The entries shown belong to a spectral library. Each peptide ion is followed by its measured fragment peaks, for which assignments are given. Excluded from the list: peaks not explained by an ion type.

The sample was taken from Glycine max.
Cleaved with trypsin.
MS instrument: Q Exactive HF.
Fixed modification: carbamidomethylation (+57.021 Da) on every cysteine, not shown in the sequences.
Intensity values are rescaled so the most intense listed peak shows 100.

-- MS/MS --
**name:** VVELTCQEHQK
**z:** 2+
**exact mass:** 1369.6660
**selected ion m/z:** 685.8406
m/z | intensité [%] | attribution
102.056 | 3 | Imm-E
110.072 | 4 | Imm-H
129.102 | 8 | y1-H2O
130.086 | 4 | y1-NH3
147.113 | 4 | y1
171.149 | 100 | a2
187.145 | 3 | internal LT-CO
199.144 | 65 | b2
201.123 | 9 | internal VE-CO
215.139 | 16 | internal LT
229.119 | 13 | internal VE
243.134 | 4 | internal EL
257.162 | 4 | y2-H2O
258.144 | 7 | y2-NH3
266.125 | 12 | internal HQ
275.171 | 4 | y2
328.185 | 26 | b3
412.229 | 22 | y3
541.270 | 4 | y4
669.329 | 3 | y5
829.362 | 14 | y6
930.411 | 33 | y7
1043.495 | 17 | y8
1172.530 | 20 | y9
Conf.: 0.99

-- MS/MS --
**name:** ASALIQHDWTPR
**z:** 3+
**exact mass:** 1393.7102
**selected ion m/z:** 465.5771
m/z | intensité [%] | attribution
101.071 | 23 | Imm-Q
110.072 | 61 | Imm-H
131.081 | 100 | a2
141.065 | 33 | b2-H2O
159.076 | 68 | b2
175.118 | 29 | y1
212.103 | 49 | b3-H2O
272.170 | 41 | y2
373.218 | 21 | y3
406.196 | 35 | y6++
461.218 | 32 | y7-H2O++
461.716 | 36 | y7-NH3++
559.297 | 68 | y4
674.324 | 50 | y5
811.380 | 70 | y6
939.443 | 43 | y7
Conf.: 0.99

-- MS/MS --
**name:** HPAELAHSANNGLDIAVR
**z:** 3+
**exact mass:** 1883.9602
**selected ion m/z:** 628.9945
m/z | intensité [%] | attribution
169.097 | 20 | internal PA
175.119 | 61 | y1
235.119 | 100 | b2
288.145 | 30 | b3-H2O
298.140 | 46 | internal PAE
345.225 | 29 | y3
369.687 | 15 | b7-H2O++
378.693 | 22 | b7++
411.224 | 23 | internal PAEL
413.203 | 28 | b8-H2O++
422.210 | 19 | b8++
458.309 | 90 | y4
482.263 | 16 | internal PAELA
573.335 | 57 | y5
601.310 | 46 | b6-H2O
619.319 | 66 | b6
633.832 | 20 | y12++
686.420 | 19 | y6
743.441 | 50 | y7
857.486 | 36 | y8
865.946 | 16 | y17-NH3++
874.456 | 23 | y17++
954.508 | 16 | y9-NH3
971.530 | 55 | y9
1042.567 | 46 | y10
1112.578 | 16 | y11-NH3
1129.597 | 69 | y11
1266.651 | 25 | y12
Conf.: 0.99

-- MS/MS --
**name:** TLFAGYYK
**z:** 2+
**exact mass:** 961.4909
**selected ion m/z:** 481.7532
m/z | intensité [%] | attribution
74.061 | 10 | a1
84.081 | 14 | Imm-K-NH3
86.097 | 62 | Imm-L/I
120.081 | 24 | Imm-F
129.102 | 17 | y1-H2O
130.086 | 7 | y1-NH3
136.076 | 36 | Imm-Y
147.113 | 13 | y1
187.144 | 100 | a2
191.118 | 4 | internal FA-CO
215.139 | 16 | b2
219.113 | 5 | internal FA
276.134 | 10 | internal FAG
292.130 | 3 | internal AGY
310.176 | 16 | y2
530.260 | 7 | y4
601.298 | 9 | y5
748.365 | 14 | y6
Conf.: 0.99

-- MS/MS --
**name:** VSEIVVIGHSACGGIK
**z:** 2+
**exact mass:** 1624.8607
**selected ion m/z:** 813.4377
m/z | intensité [%] | attribution
129.102 | 22 | y1-H2O
130.086 | 9 | y1-NH3
147.112 | 23 | y1
169.097 | 19 | b2-H2O
187.107 | 11 | b2
213.160 | 19 | internal IV
217.081 | 8 | internal SE
243.134 | 9 | internal EI
298.140 | 86 | b3-H2O
312.227 | 19 | internal IVV
316.150 | 59 | b3
330.166 | 34 | internal SEI
401.241 | 33 | a4
411.222 | 9 | b4-H2O
429.233 | 72 | b4
510.295 | 7 | b5-H2O
528.301 | 54 | b5
534.270 | 11 | y5
605.312 | 21 | y6
655.867 | 8 | y13++
692.344 | 34 | y7
829.404 | 32 | y8
886.418 | 100 | y9
999.500 | 70 | y10
1098.568 | 70 | y11
1197.626 | 38 | y12
Conf.: 0.99

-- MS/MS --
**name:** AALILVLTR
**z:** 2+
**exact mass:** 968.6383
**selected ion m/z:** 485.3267
m/z | intensité [%] | attribution
72.082 | 9 | Imm-V
86.097 | 100 | Imm-L/I
112.087 | 1 | Imm-R-NH3
115.087 | 11 | a2
143.081 | 14 | b2
157.134 | 3 | internal AL-CO
175.119 | 12 | y1
185.128 | 2 | internal AL
185.165 | 3 | internal LV-CO
199.180 | 18 | internal LI-CO
213.159 | 4 | internal LV
227.175 | 9 | internal LI
256.165 | 24 | b3
259.140 | 3 | y2-NH3
276.165 | 3 | y2
298.213 | 2 | internal ALI
326.243 | 1 | internal ILV
341.254 | 3 | a4
369.248 | 4 | b4
372.223 | 4 | y3-NH3
389.250 | 9 | y3
488.318 | 21 | y4
601.403 | 38 | y5
714.485 | 15 | y6
827.569 | 4 | y7
Conf.: 0.99